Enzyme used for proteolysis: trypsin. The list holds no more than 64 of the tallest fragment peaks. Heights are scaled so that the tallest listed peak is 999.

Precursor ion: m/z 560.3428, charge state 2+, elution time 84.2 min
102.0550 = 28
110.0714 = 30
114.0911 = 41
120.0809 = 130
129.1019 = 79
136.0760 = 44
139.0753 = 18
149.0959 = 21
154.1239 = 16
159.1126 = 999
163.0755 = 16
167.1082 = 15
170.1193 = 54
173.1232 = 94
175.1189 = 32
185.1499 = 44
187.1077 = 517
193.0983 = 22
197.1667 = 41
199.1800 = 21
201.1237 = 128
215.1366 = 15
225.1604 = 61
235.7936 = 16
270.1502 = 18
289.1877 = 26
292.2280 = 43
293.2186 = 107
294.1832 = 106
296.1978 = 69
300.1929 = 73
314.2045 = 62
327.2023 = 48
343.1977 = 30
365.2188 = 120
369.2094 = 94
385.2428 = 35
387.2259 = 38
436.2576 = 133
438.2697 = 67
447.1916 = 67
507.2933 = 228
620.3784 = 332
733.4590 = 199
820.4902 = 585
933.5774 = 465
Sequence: SVLSILAAAFK (99%)
Mods: none
Calculated monoisotopic mass: 1118.6699 Da
Explained intensity: 79%
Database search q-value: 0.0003
Measured neutral mass: 1118.671 Da
Order not fixed by the main ion series: S1-V2, F10-K11
Peak annotations: 159.1126 a2; 820.4902 y8; 187.1077 b2; 933.5774 y9; 620.3784 y6; 507.2933 y5; 733.4590 y7; 436.2576 y4; 120.0809 imm F; 201.1237 int(LS); 365.2188 y3; 294.1832 y2; 369.2094 b4-H2O; 129.1019 y1-H2O; 300.1929 b3; 327.2023 int(LAAA); 387.2259 b4; 385.2428 int(SILA)